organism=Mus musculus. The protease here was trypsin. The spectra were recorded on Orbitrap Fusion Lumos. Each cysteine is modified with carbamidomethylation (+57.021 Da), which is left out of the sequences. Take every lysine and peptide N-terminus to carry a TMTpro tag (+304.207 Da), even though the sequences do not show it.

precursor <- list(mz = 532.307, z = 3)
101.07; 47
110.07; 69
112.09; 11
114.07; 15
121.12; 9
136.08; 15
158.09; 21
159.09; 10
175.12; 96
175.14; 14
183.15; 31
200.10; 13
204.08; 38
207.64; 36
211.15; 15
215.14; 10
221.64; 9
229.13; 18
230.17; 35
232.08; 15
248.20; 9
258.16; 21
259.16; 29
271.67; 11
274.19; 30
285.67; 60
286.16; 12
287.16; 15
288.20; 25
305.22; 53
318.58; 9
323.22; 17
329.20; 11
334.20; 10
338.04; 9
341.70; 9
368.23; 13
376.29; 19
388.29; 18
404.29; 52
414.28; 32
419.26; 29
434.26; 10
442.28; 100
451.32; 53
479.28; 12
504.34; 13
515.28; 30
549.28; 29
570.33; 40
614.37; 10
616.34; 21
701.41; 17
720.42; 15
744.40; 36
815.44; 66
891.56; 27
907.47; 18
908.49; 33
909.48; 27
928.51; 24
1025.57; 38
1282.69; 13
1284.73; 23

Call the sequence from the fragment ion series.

Neutral mass 1593.899 Da (precursor m/z 532.307, 3+).

The y series goes from the C-terminus, and its starting value is water plus a proton (19.018):
y1 175.12: +156.10 = R
y2 288.20: +113.08 = L/I
y? 616.34: +328.14 = a gap, left open
y? 744.40: +128.06 = Q
y? 815.44: +71.04 = A
y? 928.51: +113.07 = L/I
y? 1025.57: +97.06 = P
MH+ - last y ion: 569.34 = perhaps H + Q, after taking off the terminal +304.21 (order unknown)

The b series goes from the N-terminus, and its starting value is a proton (1.007):
b1 442.28: +441.27 = H with the terminal +304.21
b2 570.33: +128.05 = Q

These singly charged ions give only part of the sequence: HQPLAQ[gap 328.14]LR. Any L could be I.

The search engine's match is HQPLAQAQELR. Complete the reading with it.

328.14 Da is AQE, whose residues add up to 328.138.
Whole peptide: calculated 1593.891 Da, measured 1593.899.

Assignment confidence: high
Assigned peaks: 101.07 Q immonium | 110.07 H immonium | 112.09 R-NH3 immonium | 158.09 y1-NH3 | 175.12 y1 | 221.64 b1++ | 285.67 b2++ | 288.20 y2 | 305.22 cleaved tag | 334.20 b3++ | 414.28 a1 | 442.28 b1 | 570.33 b2 | 616.34 y5 | 744.40 y6 | 815.44 y7 | 928.51 y8 | 1025.57 y9